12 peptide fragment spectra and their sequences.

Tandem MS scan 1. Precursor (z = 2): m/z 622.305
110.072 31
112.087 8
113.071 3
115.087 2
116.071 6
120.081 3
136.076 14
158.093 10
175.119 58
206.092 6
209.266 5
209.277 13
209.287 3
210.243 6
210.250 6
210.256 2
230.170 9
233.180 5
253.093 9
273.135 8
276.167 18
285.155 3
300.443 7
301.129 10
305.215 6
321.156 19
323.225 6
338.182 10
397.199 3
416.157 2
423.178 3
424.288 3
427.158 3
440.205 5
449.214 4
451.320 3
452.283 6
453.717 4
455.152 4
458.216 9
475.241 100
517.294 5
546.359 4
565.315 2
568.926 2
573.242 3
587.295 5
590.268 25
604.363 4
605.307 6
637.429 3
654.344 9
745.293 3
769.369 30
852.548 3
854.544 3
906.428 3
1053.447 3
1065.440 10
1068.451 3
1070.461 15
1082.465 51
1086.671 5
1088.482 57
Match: (+304.21)-FSDDHYR
Confidence: good, 90%
Modified residues: a TMTpro tag on the N-terminus; Matched intensity: 56%; Species: Homo sapiens
Annotation: imm(H) (110.072) | imm(R-NH3) (112.087) | imm(F) (120.081) | imm(Y) (136.076) | y1-NH3 (158.093) | y1 (175.119) | internal-DH (253.093) | internal-HY-CO (273.135) | internal-HY (301.129) | intact tag (305.215) | y2-NH3 (321.156) | y2 (338.182) | internal-DHY (416.157) | a1 (424.288) | b1 (452.283) | b5²⁺ (453.717) | internal-SDDH (455.152) | y3-NH3 (458.216) | y3 (475.241) | y4-NH3 (573.242) | y4 (590.268) | b3 (654.344) | b4 (769.369) | b5 (906.428)

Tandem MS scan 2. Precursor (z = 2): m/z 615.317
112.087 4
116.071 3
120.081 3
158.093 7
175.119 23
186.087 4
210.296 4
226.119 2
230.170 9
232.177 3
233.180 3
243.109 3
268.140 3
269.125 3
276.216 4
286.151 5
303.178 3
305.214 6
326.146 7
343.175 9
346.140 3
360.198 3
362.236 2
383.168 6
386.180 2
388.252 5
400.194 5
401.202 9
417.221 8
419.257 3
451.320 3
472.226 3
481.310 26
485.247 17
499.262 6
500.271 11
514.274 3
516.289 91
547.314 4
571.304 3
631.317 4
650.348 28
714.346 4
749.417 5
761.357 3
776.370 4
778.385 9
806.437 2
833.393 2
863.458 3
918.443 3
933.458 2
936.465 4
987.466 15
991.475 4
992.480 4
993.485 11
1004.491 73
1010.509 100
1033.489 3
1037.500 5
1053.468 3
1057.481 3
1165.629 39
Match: (+304.21)-M(+15.99)FDVGGQR
Confidence: firm, 99%
Modified residues: a TMTpro tag on the N-terminus and oxidation on M1; Matched intensity: 37%
Annotation: imm(R-NH3) (112.087) | imm(F) (120.081) | y1-NH3 (158.093) | y1 (175.119) | internal-GGQ (243.109) | y2-NH3 (286.151) | y2 (303.178) | intact tag (305.214) | y3-NH3 (343.175) | y3 (360.198) | y4-NH3 (400.194) | y4 (417.221) | y5-NH3 (499.262) | y5 (516.289) | y6 (631.317) | b3-CH4SO (650.348) | b3 (714.346) | b4-CH4SO (749.417) | y7-NH3 (761.357) | y7 (778.385) | b5-CH4SO (806.437) | b6-CH4SO (863.458) | b7-H2O (1037.500)

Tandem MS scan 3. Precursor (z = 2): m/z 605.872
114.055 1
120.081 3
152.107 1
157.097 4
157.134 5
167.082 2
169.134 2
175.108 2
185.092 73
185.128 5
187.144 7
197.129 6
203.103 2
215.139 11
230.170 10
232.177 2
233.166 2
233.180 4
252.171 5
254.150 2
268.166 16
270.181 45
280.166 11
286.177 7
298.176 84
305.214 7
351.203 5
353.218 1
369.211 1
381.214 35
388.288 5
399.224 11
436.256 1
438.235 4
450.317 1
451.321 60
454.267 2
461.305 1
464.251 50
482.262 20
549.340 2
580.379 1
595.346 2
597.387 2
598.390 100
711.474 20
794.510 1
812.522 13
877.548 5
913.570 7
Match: (+42.01)-AALTTLFK(+304.21)
Confidence: firm, 99%
Modified residues: acetylation on the N-terminus and a TMTpro tag on K8; Matched intensity: 84%; Species: Homo sapiens
Annotation: b1 (114.055) | imm(F) (120.081) | a2 (157.097) | internal-AL-CO (157.134) | b2-H2O (167.082) | internal-TT-CO (175.108) | b2 (185.092) | internal-AL (185.128) | internal-LT-CO (187.144) | internal-LT-H2O (197.129) | internal-TT (203.103) | internal-LT (215.139) | internal-ALT-H2O (268.166) | a3 (270.181) | b3-H2O (280.166) | internal-ALT (286.177) | b3 (298.176) | intact tag (305.214) | b4-H2O (381.214) | b4 (399.224) | y1 (451.321) | b5-H2O (482.262) | y2-H2O (580.379) | b6-H2O (595.346) | y2 (598.390) | y3 (711.474) | y4-H2O (794.510) | y4 (812.522) | y5 (913.570)

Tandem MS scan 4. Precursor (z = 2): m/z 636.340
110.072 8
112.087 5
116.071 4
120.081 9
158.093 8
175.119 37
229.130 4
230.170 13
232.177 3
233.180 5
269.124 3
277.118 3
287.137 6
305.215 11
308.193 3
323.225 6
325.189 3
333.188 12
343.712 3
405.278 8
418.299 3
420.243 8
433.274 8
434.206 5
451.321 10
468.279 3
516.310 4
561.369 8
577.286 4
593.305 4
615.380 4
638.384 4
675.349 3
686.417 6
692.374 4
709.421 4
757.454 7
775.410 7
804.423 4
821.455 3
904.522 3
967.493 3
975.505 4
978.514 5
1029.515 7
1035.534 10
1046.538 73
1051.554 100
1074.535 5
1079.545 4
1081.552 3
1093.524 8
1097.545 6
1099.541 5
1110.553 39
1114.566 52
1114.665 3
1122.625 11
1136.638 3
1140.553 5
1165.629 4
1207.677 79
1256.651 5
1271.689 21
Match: (+304.21)-QM(+15.99)VAAFER
Confidence: good, 90%
Modified residues: a TMTpro tag on the N-terminus and oxidation on M2; Matched intensity: 21%; Species: Homo sapiens
Annotation: imm(R-NH3) (112.087) | imm(F) (120.081) | y1-NH3 (158.093) | y1 (175.119) | y2-NH3 (287.137) | intact tag (305.215) | a1 (405.278) | b1 (433.274) | y3-NH3 (434.206) | b2-CH4SO (516.310) | y5 (593.305) | b3-CH4SO (615.380) | y6-NH3 (675.349) | b4-CH4SO (686.417) | y6 (692.374) | b5-CH4SO (757.454) | y7-CH4SO (775.410) | b5-NH3 (804.423) | b5 (821.455) | b6-CH4SO (904.522) | b7-H2O (1079.545)

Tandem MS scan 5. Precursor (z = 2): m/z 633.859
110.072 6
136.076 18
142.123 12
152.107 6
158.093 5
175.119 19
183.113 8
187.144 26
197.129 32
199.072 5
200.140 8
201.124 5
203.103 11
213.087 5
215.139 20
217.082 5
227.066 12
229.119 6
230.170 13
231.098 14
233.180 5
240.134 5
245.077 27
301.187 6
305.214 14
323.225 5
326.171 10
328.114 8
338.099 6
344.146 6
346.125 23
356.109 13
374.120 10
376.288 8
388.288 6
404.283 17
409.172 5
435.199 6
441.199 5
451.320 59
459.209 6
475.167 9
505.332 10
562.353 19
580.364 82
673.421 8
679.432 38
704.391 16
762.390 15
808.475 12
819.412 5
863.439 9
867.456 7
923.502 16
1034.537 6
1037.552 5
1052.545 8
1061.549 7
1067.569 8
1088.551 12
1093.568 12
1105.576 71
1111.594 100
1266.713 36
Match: (+304.21)-VTPAAANYR
Confidence: good, 90%
Modified residues: a TMTpro tag on the N-terminus; Matched intensity: 16%; Species: Homo sapiens
Annotation: imm(Y) (136.076) | y1-NH3 (158.093) | y1 (175.119) | intact tag (305.214) | a1 (376.288) | b1 (404.283) | y3-NH3 (435.199) | b2 (505.332) | b4 (673.421) | y7 (762.390) | y8 (863.439) | precursor (1266.713)

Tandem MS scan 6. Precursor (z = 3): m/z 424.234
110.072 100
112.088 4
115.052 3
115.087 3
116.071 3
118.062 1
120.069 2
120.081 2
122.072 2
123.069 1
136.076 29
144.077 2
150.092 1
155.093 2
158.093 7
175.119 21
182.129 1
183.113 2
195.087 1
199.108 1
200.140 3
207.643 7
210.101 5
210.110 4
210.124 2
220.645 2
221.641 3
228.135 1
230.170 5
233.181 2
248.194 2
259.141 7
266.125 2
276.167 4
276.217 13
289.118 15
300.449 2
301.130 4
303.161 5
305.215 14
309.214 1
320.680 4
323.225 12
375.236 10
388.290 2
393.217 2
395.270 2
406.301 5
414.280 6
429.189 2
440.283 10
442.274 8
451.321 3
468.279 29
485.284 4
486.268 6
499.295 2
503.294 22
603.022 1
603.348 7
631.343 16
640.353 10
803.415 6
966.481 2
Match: (+304.21)-YYHQVTR
Confidence: firm, 99%
Modified residues: a TMTpro tag on the N-terminus; Matched intensity: 69%; Species: Homo sapiens
Annotation: imm(H) (110.072) | imm(R-NH3) (112.088) | imm(Y) (136.076) | y1-NH3 (158.093) | y1 (175.119) | internal-QV-CO (200.140) | internal-QV (228.135) | y2-NH3 (259.141) | internal-HQ (266.125) | y2 (276.167) | internal-YH (301.130) | intact tag (305.215) | y5²⁺ (320.680) | y3 (375.236) | internal-YHQ (429.189) | a1 (440.283) | b1 (468.279) | y4-H2O (485.284) | y4-NH3 (486.268) | y4 (503.294) | a2 (603.348) | b2 (631.343) | y5 (640.353) | y6 (803.415)

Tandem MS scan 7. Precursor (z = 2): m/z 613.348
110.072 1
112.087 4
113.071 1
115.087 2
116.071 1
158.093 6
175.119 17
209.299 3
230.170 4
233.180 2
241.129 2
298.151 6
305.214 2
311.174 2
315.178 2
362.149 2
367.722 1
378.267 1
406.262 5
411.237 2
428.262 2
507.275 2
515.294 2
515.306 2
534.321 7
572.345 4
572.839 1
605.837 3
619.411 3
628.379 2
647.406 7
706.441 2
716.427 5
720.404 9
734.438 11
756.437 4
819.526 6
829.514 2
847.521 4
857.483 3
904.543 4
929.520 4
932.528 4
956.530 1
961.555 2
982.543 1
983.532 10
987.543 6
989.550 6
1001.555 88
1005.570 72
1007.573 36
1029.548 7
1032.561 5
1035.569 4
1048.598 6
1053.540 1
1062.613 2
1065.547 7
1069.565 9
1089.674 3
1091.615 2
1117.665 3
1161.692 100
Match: (+304.21)-TQLSIGM(+15.99)R
Confidence: good, 90%
Modified residues: a TMTpro tag on the N-terminus and oxidation on M7; Matched intensity: 18%; Species: Homo sapiens
Annotation: imm(R-NH3) (112.087) | y1-NH3 (158.093) | y1 (175.119) | intact tag (305.214) | y3-CH4SO (315.178) | y3-NH3 (362.149) | a1 (378.267) | b1 (406.262) | y4-CH4SO (428.262) | y5-CH4SO (515.294) | b2 (534.321) | a3 (619.411) | y6-CH4SO (628.379) | b3 (647.406) | a4 (706.441) | b4-H2O (716.427) | b4 (734.438) | y7-CH4SO (756.437) | a5 (819.526) | b5-H2O (829.514) | b5 (847.521) | b6 (904.543)

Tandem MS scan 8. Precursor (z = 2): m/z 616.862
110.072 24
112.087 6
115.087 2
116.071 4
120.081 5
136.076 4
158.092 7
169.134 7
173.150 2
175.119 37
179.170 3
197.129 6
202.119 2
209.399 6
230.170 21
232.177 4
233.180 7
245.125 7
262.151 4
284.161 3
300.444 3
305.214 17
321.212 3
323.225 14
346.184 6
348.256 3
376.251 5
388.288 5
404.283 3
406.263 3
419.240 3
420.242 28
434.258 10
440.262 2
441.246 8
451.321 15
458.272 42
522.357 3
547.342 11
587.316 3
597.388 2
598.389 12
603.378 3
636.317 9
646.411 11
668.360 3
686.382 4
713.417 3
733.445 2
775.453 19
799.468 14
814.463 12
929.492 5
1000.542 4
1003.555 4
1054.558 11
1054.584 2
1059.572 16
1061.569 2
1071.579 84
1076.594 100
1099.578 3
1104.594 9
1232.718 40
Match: (+304.21)-ELVEPVSR
Confidence: firm, 99%
Modified residues: a TMTpro tag on the N-terminus; Matched intensity: 34%; Species: Homo sapiens
Annotation: imm(R-NH3) (112.087) | y1-NH3 (158.092) | y1 (175.119) | y2-NH3 (245.125) | y2 (262.151) | internal-PVS (284.161) | intact tag (305.214) | a1 (406.263) | b1 (434.258) | y4-H2O (440.262) | y4-NH3 (441.246) | y4 (458.272) | b2 (547.342) | y5 (587.316) | b3 (646.411) | y6 (686.382) | b4 (775.453) | y7 (799.468) | precursor (1232.718)

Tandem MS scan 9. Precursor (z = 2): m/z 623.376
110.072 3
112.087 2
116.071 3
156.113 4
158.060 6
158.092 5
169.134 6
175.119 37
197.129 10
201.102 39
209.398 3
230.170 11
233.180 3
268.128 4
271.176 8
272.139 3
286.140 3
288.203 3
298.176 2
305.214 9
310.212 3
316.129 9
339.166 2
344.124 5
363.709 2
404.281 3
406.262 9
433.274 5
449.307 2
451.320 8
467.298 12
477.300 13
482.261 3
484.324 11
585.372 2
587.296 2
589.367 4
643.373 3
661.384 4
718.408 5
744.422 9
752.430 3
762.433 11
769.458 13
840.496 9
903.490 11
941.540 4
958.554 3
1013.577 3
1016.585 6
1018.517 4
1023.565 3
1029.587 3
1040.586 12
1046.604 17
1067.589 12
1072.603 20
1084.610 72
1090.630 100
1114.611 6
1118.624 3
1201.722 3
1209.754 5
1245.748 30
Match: (+304.21)-TAPSTPVIR
Confidence: firm, 99%
Modified residues: a TMTpro tag on the N-terminus; Matched intensity: 34%; Species: Homo sapiens
Annotation: imm(R-NH3) (112.087) | y1-NH3 (158.092) | y1 (175.119) | internal-PST-H2O (268.128) | y2-NH3 (271.176) | internal-PST (286.140) | y2 (288.203) | internal-TPV (298.176) | intact tag (305.214) | internal-PVI (310.212) | b1 (406.262) | a2 (449.307) | y4-NH3 (467.298) | b2 (477.300) | internal-PSTPV (482.261) | y4 (484.324) | y5 (585.372) | b4-H2O (643.373) | b4 (661.384) | b5-H2O (744.422) | y7-NH3 (752.430) | b5 (762.433) | y7 (769.458) | y8 (840.496) | b7 (958.554) | precursor (1245.748)

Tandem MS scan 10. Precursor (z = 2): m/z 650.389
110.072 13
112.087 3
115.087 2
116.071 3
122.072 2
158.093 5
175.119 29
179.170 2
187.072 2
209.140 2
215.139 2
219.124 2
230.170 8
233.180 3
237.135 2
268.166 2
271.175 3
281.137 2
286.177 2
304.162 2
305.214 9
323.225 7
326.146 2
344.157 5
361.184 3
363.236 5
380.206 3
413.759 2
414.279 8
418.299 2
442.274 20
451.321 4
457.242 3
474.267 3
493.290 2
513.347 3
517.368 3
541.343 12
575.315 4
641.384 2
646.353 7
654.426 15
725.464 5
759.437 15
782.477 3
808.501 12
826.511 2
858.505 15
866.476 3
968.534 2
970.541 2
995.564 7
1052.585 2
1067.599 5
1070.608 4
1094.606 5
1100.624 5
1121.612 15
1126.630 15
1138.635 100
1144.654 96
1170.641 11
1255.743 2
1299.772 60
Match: (+304.21)-HVLATLGER
Confidence: firm, 99%
Modified residues: a TMTpro tag on the N-terminus; Matched intensity: 44%; Species: Homo sapiens
Annotation: imm(H) (110.072) | imm(R-NH3) (112.087) | y1-NH3 (158.093) | y1 (175.119) | internal-LAT-H2O (268.166) | internal-LAT (286.177) | y2 (304.162) | intact tag (305.214) | y3-NH3 (344.157) | y3 (361.184) | b4²⁺ (363.236) | b5²⁺ (413.759) | a1 (414.279) | b1 (442.274) | y4-NH3 (457.242) | y4 (474.267) | a2 (513.347) | b2 (541.343) | y5 (575.315) | precursor-H2O²⁺ (641.384) | y6 (646.353) | b3 (654.426) | b4 (725.464) | y7 (759.437) | b5-H2O (808.501) | b5 (826.511) | y8 (858.505) | precursor (1299.772)

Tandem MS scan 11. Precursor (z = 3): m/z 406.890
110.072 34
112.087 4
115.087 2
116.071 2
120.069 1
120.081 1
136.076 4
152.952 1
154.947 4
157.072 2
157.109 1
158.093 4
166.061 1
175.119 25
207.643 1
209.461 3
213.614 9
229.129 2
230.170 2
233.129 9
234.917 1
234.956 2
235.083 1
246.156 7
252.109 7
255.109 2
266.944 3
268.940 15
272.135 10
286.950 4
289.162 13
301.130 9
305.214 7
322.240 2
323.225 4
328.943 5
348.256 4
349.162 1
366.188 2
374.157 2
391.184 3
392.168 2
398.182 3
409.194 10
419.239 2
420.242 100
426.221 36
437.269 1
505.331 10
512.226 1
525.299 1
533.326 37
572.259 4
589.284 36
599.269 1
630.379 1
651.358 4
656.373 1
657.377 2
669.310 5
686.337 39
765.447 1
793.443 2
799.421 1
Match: (+304.21)-DIPYHNR
Confidence: firm, 99%
Modified residues: a TMTpro tag on the N-terminus; Matched intensity: 80%
Annotation: imm(H) (110.072) | imm(R-NH3) (112.087) | imm(Y) (136.076) | y1-H2O (157.109) | y1-NH3 (158.093) | y1 (175.119) | y3²⁺ (213.614) | internal-HN (252.109) | y2-NH3 (272.135) | y2 (289.162) | internal-YH (301.130) | intact tag (305.214) | internal-PYH (398.182) | y3-NH3 (409.194) | b1 (420.242) | y3 (426.221) | a2 (505.331) | internal-PYHN (512.226) | b2 (533.326) | y4-NH3 (572.259) | y4 (589.284) | b3 (630.379) | y5-NH3 (669.310) | y5 (686.337) | a4 (765.447) | b4 (793.443) | y6 (799.421)

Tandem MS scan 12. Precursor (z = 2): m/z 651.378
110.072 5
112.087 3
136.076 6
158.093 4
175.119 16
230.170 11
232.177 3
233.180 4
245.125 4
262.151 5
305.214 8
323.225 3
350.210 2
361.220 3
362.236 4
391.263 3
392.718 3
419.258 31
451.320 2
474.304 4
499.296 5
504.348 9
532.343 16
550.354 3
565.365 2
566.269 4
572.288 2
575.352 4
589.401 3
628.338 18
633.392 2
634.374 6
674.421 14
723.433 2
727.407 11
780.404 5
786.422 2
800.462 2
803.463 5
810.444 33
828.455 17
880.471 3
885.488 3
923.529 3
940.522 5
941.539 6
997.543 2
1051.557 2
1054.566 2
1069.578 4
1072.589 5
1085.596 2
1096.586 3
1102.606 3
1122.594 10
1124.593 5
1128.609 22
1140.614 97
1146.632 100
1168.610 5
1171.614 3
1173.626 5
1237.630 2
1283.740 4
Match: (+304.21)-GHEVTLVSR
Confidence: firm, 99%
Modified residues: a TMTpro tag on the N-terminus; Matched intensity: 31%; Species: Homo sapiens
Annotation: imm(H) (110.072) | imm(R-NH3) (112.087) | y1-NH3 (158.093) | y1 (175.119) | y2-NH3 (245.125) | y2 (262.151) | intact tag (305.214) | y3 (361.220) | b1 (362.236) | y4 (474.304) | b2 (499.296) | y5 (575.352) | b3 (628.338) | y6 (674.421) | b4 (727.407) | a5 (800.462) | y7 (803.463) | b5-H2O (810.444) | b5 (828.455) | b6-H2O (923.529) | y8 (940.522) | b6 (941.539)

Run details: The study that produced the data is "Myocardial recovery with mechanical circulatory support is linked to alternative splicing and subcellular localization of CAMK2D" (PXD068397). Sample organism: Homo sapiens. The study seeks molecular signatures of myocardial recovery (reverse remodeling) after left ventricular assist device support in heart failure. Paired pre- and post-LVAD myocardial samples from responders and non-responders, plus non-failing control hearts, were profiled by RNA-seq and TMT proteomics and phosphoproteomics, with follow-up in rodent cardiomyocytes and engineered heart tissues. Heart tissue reduced/alkylated (TCEP, chloroacetamide), SP3 Lys-C/trypsin digestion, TiO2 then Fe-NTA phosphopeptide enrichment, TMTpro labelling, high-pH reversed-phase fractionation into 12 fractions, nanoLC C18 on Q Exactive HF-X, DDA top15 HCD. The peptides result from digestion with trypsin. Analysis was carried out on Q Exactive HF-X. Charge deconvolution was applied to those fragments whose charge was readable.